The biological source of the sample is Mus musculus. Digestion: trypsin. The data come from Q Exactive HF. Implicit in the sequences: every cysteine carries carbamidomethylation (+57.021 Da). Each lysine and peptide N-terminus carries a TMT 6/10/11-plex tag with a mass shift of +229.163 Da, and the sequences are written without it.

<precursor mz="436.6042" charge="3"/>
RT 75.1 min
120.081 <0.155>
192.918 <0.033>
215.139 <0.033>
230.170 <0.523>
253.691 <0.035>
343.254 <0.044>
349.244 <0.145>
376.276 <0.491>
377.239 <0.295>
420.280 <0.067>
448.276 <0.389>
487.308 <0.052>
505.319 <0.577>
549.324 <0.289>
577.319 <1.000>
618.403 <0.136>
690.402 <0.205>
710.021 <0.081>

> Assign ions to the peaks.
120.081 [Imm-F], 230.170 [whole tag], 349.244 [a1], 376.276 [y1], 377.239 [b1], 420.280 [a2], 448.276 [b2], 487.308 [y2-18], 505.319 [y2], 549.324 [a3], 577.319 [b3], 618.403 [y3], 690.402 [b4]

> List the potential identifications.
FAEIIEK
Confidence in the match: 99%